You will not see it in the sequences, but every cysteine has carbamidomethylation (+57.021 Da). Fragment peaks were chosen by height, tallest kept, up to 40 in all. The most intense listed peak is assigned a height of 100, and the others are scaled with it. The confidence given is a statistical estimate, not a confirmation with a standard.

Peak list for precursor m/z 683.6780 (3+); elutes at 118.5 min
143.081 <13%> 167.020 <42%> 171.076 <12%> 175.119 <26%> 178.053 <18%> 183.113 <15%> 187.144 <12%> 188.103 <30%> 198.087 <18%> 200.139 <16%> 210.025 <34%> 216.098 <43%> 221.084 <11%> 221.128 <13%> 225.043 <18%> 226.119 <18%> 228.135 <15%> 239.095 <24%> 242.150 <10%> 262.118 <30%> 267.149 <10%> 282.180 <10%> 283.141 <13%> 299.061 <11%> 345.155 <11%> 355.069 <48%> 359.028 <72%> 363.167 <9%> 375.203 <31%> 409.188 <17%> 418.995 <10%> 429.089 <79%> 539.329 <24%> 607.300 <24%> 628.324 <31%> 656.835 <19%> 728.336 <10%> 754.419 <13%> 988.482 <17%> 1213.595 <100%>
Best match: NTFFNIVPQGHEYVVER 90%
Formula: C94H137N25O27 | Theoretical neutral mass: 2048.0116 Da | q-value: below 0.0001 | From protein: Stomatin-like protein (LtaPh_0511200, A0A640KEB3) | Position in protein: 88-104 | Precursor neutral mass: 2048.012 Da | Stretches of unproven order: N1-T2, F4-I6, P8-Q9, G10-E16
Peak identities:
175.119	y1
188.103	a2
198.087	b2-H2O
216.098	b2
283.141	internal PQG
345.155	b3-H2O
363.167	b3
375.203	internal FNI
409.188	internal FFN
607.300	y10 2+
656.835	y11 2+
988.482	y8
1213.595	y10

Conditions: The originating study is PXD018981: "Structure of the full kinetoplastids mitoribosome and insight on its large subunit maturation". The study covers Leishmania tarentolae and Trypanosoma cruzi cruzi. Digestion enzyme: trypsin. The fragmentation method was HCD, and the measurements were made on Q Exactive.